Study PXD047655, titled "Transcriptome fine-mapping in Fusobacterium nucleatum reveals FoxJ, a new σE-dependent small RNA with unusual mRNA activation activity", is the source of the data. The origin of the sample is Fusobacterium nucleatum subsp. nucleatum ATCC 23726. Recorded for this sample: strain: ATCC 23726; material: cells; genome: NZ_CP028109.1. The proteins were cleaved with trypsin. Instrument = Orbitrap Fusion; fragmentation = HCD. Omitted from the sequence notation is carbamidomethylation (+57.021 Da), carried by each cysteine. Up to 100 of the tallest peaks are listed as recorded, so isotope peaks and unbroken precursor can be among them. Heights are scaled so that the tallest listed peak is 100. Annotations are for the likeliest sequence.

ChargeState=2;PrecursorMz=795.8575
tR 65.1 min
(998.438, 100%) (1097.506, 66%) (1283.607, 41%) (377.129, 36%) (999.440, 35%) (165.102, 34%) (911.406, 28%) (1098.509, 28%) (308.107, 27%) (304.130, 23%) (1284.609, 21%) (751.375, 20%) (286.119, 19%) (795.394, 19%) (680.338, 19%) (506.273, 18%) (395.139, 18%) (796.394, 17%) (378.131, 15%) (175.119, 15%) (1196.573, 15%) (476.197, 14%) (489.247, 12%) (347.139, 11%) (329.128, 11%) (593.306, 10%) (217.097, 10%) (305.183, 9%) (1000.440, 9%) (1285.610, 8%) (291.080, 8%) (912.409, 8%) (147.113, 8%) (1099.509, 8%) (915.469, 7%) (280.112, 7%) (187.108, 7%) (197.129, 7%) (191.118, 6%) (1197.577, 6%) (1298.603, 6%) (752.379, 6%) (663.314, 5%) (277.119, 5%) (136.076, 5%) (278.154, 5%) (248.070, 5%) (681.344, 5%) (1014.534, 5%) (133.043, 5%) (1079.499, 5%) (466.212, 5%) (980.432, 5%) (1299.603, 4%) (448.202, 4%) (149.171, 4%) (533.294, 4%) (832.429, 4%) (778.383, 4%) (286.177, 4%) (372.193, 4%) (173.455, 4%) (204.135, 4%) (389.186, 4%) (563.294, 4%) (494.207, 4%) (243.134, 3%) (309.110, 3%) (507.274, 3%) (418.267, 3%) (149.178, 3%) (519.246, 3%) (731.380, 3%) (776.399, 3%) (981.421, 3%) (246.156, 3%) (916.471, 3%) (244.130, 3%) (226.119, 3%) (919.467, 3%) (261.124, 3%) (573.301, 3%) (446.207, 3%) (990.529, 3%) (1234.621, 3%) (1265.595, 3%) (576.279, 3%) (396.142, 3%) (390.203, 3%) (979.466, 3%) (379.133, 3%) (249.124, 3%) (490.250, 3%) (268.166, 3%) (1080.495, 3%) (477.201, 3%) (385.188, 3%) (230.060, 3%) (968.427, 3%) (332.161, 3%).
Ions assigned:
175.119 y_1 +R
246.156 y_2 +A
506.273 y_4 +PY
593.306 y_5 +S
680.338 y_6 +S
751.375 y_7 +A
911.406 y_8 +C
998.438 y_9 +S
1097.506 y_10 +V
1196.573 y_11 +V
1283.607 y_12 +S
308.107 b_2 +FC
395.139 b_3 +S
494.207 b_4 +V
489.247 y_4-NH3
576.279 y_5-NH3
663.314 y_6-NH3
980.432 y_9-H2O
1079.499 y_10-H2O
1265.595 y_12-H2O
377.129 b_3-H2O
476.197 b_4-H2O
280.112 a_2
466.212 a_4
187.108 SV internal
230.060 CS-H2O internal
248.070 CS internal
261.124 PY internal
268.166 SVV-H2O internal
286.177 SVV internal
329.128 CSV-H2O internal
332.161 PYA internal
347.139 CSV internal
446.207 CSVV internal
133.043 immonium C(cam)
136.076 immonium Y
309.110 b_2 M+1
378.131 b_3-H2O M+1
379.133 b_3-H2O M+2
396.142 b_3 M+1
477.201 b_4-H2O M+1
490.250 y_4-NH3 M+1
507.274 y_4 M+1
681.344 y_6 M+1
752.379 y_7 M+1
912.409 y_8 M+1
999.440 y_9 M+1
1000.440 y_9 M+2
1080.495 y_10-H2O M+1
1098.509 y_10 M+1
1099.509 y_10 M+2
1197.577 y_11 M+1
1284.609 y_12 M+1
1285.610 y_12 M+2
Best hit: FCSVVSCASSPYAR (prob. 99%)
PTMs: only the fixed ones
Formula: C67H103N19O22S2
Calculated mass: 1589.6966 Da
Intensity explained: 71%
Bond coverage: 11 of 13
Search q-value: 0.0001
Organism: Fusobacterium nucleatum
Measured neutral mass: 1589.700 Da
Order taken from the database: F1-C2, P11-Y12